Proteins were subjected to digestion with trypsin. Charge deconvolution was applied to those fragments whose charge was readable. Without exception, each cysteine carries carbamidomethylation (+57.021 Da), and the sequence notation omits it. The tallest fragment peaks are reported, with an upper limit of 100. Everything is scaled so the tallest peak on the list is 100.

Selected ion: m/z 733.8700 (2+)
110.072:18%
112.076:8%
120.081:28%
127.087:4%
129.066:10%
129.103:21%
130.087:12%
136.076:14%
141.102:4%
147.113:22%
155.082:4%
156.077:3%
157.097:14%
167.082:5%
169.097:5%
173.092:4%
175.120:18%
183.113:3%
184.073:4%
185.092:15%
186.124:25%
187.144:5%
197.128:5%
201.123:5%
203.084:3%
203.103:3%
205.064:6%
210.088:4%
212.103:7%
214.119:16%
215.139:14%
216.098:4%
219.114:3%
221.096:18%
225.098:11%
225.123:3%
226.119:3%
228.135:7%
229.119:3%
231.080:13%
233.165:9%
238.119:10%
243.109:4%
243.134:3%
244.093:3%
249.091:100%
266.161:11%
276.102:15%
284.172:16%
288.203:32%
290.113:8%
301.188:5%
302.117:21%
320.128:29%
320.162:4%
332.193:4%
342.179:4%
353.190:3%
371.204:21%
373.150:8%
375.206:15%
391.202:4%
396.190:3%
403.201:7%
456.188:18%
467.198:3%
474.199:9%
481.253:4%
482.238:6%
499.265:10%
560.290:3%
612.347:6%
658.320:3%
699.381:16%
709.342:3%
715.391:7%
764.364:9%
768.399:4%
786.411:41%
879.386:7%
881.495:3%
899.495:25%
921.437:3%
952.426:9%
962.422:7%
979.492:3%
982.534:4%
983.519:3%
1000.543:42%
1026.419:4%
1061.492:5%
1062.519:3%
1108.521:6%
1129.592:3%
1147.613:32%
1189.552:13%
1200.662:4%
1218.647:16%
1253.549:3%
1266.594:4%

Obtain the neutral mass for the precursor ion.
Neutral mass = 2 × (m/z − 1.00728) = 1465.725 Da.

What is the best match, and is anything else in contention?
M[+15.9949]TAFTLSSLQSHK (prob. 99%)

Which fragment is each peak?
immonium H 110.072, immonium F 120.081, y1-H2O 129.103, y1-NH3 130.087, y1 147.113, int. TA-H2O 155.082, int. TA 173.092, int. LS-H2O 183.113, b2-CH4SO 185.092, int. TL-CO 187.144, int. TL-H2O 197.128, int. LS 201.123, int. TL 215.139, int. QS 216.098, int. AF 219.114, a2 221.096, int. SH 225.098, b2-H2O 231.080, b2 249.091, y2-H2O 266.161, y2 284.172, b3-H2O 302.117, b3 320.128, int. TAF 320.162, y3-H2O 353.190, y3 371.204, b4-CH4SO 403.201, b4 467.198, y4-H2O 481.253, y4-NH3 482.238, y4 499.265, y5 612.347, y6 699.381, y7-H2O 768.399, y7 786.411, y8 899.495, y9-H2O 982.534, y9-NH3 983.519, y9 1000.543, y10-H2O 1129.592, y10 1147.613, y11 1218.647